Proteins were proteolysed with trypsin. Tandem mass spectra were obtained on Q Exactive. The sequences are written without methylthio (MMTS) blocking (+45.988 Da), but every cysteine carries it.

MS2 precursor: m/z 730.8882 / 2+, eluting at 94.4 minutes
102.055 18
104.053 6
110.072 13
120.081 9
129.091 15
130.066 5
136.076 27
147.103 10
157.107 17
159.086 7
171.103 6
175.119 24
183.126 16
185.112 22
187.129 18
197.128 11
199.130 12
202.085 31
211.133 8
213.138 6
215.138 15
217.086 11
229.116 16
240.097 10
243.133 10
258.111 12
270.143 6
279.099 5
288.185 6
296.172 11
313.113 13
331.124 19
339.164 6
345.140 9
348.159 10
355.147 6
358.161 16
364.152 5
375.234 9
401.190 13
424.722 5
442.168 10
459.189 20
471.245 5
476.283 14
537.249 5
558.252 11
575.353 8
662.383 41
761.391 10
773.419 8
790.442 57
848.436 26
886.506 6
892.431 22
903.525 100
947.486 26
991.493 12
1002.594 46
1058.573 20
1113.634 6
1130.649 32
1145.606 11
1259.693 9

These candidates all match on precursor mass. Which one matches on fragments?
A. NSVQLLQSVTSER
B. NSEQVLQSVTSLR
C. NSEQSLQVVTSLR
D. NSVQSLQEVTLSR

NSEQVLQSVTSLR, candidate B. Compare the matched b and y ions: 3 for A, 14 for B, 10 for C and 6 for D.

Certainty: confident
Identified fragments:
  175.119 y1 +R
  375.234 y3 +SL
  476.283 y4 +T
  575.353 y5 +V
  662.383 y6 +S
  790.442 y7 +Q
  903.525 y8 +L
  1002.594 y9 +V
  1130.649 y10 +Q
  1259.693 y11 +E
  202.085 b2 +NS
  331.124 b3 +E
  459.189 b4 +Q
  558.252 b5 +V
  157.107 y1-H2O
  773.419 y7-NH3
  886.506 y8-NH3
  1113.634 y10-NH3
  313.113 b3-H2O
  240.097 int(EQ-H2O)
  258.111 int(EQ)
  345.140 int(SEQ)
  102.055 E immonium